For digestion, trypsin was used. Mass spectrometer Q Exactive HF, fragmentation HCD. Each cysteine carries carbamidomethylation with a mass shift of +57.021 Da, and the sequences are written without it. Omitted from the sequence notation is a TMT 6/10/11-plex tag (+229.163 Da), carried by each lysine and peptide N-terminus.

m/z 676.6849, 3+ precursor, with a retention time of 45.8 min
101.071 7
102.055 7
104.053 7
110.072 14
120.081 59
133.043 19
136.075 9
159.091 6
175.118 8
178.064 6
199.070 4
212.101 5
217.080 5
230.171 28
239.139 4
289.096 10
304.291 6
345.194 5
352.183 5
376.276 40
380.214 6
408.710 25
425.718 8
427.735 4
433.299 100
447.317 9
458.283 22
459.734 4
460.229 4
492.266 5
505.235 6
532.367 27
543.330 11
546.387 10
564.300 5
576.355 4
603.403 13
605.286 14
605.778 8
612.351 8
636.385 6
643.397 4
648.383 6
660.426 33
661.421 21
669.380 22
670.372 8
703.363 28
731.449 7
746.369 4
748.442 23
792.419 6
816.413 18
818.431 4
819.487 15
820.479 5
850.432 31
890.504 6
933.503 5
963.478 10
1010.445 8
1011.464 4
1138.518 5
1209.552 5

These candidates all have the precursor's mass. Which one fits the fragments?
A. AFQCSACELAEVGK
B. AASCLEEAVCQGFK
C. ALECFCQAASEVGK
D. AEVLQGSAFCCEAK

Candidate C.

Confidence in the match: firm
Assignments:
- Imm-Q, 101.071
- Imm-E, 102.055
- Imm-F, 120.081
- Imm-C(cam), 133.043
- int SE-H2O, 199.070
- int SE, 217.080
- intact tag, 230.171
- int CQ, 289.096
- y(1), 376.276
- y(2), 433.299
- y(3), 532.367
- b(3), 543.330
- y(4)-H2O, 643.397
- y(4), 661.421
- b(4), 703.363
- y(5), 748.442
- y(6), 819.487
- b(5), 850.432
- y(7), 890.504
- b(6), 1010.445
- b(7), 1138.518
- b(8), 1209.552